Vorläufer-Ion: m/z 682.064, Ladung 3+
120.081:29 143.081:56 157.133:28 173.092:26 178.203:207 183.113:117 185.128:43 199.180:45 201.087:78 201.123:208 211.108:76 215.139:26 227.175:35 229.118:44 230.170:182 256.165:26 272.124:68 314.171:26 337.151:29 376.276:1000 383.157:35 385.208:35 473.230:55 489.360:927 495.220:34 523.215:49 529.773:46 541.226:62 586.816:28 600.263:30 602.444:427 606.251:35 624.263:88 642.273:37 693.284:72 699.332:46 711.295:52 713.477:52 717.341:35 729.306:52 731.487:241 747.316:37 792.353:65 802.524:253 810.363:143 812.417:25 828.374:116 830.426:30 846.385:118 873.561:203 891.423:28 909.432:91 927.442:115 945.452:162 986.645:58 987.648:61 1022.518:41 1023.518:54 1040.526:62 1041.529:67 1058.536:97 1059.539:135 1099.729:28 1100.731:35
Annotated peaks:
y1 376.276
y2 489.360
y3 602.444
y5 802.524
y4 731.487
a2 201.123
y6 873.561
cleaved tag 230.170
b10 945.452
b9 846.385
b9-18 828.374
b10-18 927.442
b11 1058.536
int AE 201.087
b2-18 211.108
int VGD 272.124
b11-18 isotope 1041.529
b11-18 1040.526
b6-18 541.226
y7 isotope 987.648
y7 986.645
int AA 143.081
y4-18 713.477
b8-18 729.306
int II-28 199.180
b2 229.118
int IA 185.128
b8 747.316
b7-18 642.273
int II 227.175
int IAAE 385.208
b4-18 383.157
y8 isotope 1100.731
y8 1099.729
int IA-28 157.133
int AEL 314.171
int AE-28 173.092
int IAA 256.165
Plausible peptides:
1. EVGDGTTSVVIIAAELLK(tmt) (confidence 0.99)
Formula: C88[13C]4H159N20[15N]O30; Monoisotopic mass: 2043.1666 Da; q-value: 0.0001; Protein: T-complex protein 1 subunit alpha (Tcp1, P11983); Protein positions: 85-102; Organism: Mus musculus; Precursor neutral mass: 2043.170 Da; Residues the ladder does not order: E1-V2, G3-S8

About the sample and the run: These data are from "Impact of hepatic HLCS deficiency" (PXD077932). The sample was sourced from Mus musculus. Sample details: run type: fraction series; material: liver; genotype: Hlcs floxed; time: 24 h fasted; tmt mix: eGFP-injected control and iCre-injected Hlcs liver knockout; fraction: 2. The proteins were cleaved with trypsin. How were the spectra acquired? On Orbitrap Fusion Lumos, using HCD.